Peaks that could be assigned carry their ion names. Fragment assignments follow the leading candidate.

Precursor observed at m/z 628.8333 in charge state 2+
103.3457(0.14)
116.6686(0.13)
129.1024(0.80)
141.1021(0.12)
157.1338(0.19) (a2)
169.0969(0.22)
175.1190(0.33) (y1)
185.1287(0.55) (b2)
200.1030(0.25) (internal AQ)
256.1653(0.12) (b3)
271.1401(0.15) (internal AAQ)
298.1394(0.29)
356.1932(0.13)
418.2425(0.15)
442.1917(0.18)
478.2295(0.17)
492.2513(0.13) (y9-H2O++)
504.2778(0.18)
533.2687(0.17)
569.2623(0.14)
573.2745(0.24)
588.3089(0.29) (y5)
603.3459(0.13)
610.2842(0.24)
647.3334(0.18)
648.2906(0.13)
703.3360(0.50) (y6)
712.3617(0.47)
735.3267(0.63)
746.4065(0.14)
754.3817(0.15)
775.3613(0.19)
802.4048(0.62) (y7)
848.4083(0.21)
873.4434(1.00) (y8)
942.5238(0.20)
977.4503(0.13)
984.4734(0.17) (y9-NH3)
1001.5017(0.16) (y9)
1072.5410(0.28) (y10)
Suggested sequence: LAAQAVDNEGIR (confidence 99%)
PTMs: none; Elemental formula: C52H89N17O19; Calculated mass: 1255.6521 Da; Error: -0.0 ppm; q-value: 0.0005; Organism: Stylophora pistillata; Order not shown by the fragments: L1-A2, N8-I11

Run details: The sample was sourced from Stylophora pistillata. Experimental condition: material: skeleton (cleaned skeletal powder); treatment: BS3 cross-linking; extract: EDTA-soluble skeletal organic matrix. Digested with trypsin. Measured on Q Exactive HF.